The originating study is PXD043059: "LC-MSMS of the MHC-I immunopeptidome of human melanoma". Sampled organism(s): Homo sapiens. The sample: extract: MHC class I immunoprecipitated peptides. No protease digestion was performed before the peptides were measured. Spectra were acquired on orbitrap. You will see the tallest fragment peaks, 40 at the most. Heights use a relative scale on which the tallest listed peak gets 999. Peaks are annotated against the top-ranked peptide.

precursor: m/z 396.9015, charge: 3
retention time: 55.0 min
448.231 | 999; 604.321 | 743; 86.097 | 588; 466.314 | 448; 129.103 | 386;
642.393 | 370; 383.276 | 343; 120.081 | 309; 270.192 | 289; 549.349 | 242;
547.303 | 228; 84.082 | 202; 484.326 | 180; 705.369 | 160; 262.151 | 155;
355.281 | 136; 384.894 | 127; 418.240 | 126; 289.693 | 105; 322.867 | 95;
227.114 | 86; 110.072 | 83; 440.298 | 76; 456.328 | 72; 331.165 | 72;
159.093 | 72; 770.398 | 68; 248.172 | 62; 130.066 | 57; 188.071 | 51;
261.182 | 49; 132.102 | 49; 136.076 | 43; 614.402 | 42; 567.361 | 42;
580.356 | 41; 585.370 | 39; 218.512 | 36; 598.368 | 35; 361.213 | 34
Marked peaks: immonium L/I (86.097); immonium W (159.093); b2 (270.192); a3 (355.281); b3 (383.276); y3 (448.231); a4 (456.328); b4-H2O (466.314); b4 (484.326); y4 (547.303); b5-H2O (567.361); b5 (585.370); y5 (604.321); a6 (614.402); b6 (642.393); y6 (705.369)
Candidate: RLLTTGVSRW
ID confidence: firm
Not ruled out: n/a
Chemical formula: C53H89N17O14 | Calculated mass: 1187.6775 Da | Mass error: +4.4 ppm | Intensity explained: 65% | Cleavages seen: 6 of 9 | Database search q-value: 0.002 | From protein: Coronin-2B (CORO2B, Q9UQ03) | Position in protein: 236-245 | Taxon: Homo sapiens | Measured neutral mass: 1187.683 Da | Residues the ladder does not order: R1-L2, S8-W10